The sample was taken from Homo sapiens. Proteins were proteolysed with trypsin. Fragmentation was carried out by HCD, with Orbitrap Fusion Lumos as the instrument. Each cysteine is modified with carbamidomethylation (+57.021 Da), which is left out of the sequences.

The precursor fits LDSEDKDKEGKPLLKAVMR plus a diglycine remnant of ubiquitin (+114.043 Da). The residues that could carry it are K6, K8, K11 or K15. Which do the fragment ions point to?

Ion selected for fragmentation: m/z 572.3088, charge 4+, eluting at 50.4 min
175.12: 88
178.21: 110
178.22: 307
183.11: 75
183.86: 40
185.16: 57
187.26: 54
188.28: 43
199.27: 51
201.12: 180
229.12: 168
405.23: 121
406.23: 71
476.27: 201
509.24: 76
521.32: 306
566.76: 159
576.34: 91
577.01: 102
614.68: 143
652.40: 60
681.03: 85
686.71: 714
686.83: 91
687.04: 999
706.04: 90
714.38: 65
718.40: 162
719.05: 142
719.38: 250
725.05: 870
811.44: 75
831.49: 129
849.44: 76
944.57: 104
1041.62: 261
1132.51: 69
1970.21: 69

The evidence from y8++ at 521.32, y5 at 718.40 and y8 at 1041.62 fits K15 and not K11. When tested against y8++ at 521.32, y5 at 718.40 and y8 at 1041.62, the placement at K15 holds and the placement at K8 does not. There is a fit between y8++ at 521.32, y5 at 718.40 and y8 at 1041.62 and K15, and none between y8++ at 521.32, y5 at 718.40 and y8 at 1041.62 and K6. K15 is the modified position, so the peptide reads LDSEDKDKEGKPLLK[GG]AVMR.

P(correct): 0.99
Peak identities: {"y17+++ isotope": 687.04, "y18+++": 725.05, "y17+++": 686.71, "y8++": 521.32, "y8": 1041.62, "y4": 476.27, "a2": 201.12, "b2": 229.12, "y5": 718.40, "y15+++": 614.68, "y6": 831.49, "y3": 405.23, "y7": 944.57, "y14+++": 576.34, "y1": 175.12}